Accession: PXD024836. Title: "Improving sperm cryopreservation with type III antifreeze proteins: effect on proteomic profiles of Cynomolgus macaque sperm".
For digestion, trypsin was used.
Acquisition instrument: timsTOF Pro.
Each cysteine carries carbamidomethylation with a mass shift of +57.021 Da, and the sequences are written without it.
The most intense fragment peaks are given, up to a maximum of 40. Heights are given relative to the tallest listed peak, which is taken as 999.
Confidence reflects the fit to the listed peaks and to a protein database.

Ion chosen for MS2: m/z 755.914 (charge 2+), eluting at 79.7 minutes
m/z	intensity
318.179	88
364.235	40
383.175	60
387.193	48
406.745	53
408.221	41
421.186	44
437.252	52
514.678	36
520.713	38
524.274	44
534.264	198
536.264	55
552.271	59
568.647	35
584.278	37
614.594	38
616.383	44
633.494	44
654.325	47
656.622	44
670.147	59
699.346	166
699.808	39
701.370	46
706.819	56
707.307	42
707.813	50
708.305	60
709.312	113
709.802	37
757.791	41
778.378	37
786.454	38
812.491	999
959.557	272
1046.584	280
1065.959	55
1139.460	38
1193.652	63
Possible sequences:
#1 LGFFSFPVTQVLR [very likely]
Chemical formula: C74H111N17O17; Theoretical neutral mass: 1509.8344 Da; Cleavages seen: 5 of 12; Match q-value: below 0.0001; Precursor neutral mass: 1509.813 Da; Cleavage: one end was not made by the enzyme; Residues the ladder does not order: L1-F3, P7-V8, T9-R13
Interpreted peaks: b3 318.179, y7^2 406.745, b5-18 534.264, b5 552.271, y5 616.383, b6 699.346, b7-18 778.378, y7 812.491, y8 959.557, y9 1046.584, y10 1193.652